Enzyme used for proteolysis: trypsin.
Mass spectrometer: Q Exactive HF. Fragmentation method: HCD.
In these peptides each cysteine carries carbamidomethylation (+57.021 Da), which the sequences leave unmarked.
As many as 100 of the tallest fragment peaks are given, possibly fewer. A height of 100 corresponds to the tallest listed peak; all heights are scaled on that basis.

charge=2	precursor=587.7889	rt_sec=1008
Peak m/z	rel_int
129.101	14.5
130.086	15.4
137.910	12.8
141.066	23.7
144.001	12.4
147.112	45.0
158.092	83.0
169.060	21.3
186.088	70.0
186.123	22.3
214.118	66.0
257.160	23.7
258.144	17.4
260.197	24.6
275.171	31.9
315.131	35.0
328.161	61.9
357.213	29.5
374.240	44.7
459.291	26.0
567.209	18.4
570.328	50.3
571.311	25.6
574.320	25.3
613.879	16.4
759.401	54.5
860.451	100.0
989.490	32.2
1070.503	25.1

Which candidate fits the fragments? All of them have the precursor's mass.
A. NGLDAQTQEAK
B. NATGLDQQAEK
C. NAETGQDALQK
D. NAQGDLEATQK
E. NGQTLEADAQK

Option C. Number of matched b and y ions: 1 for A, 3 for B, 9 for C, 4 for D and 2 for E.

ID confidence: firm, 99%
Fragment matches: 129.101 -> y1-H2O | 130.086 -> y1-NH3 | 147.112 -> y1 | 158.092 -> a2 | 169.060 -> b2-NH3 | 186.088 -> b2 | 257.160 -> y2-H2O | 258.144 -> y2-NH3 | 275.171 -> y2 | 315.131 -> b3 | 459.291 -> y4 | 574.320 -> y5 | 759.401 -> y7 | 860.451 -> y8 | 989.490 -> y9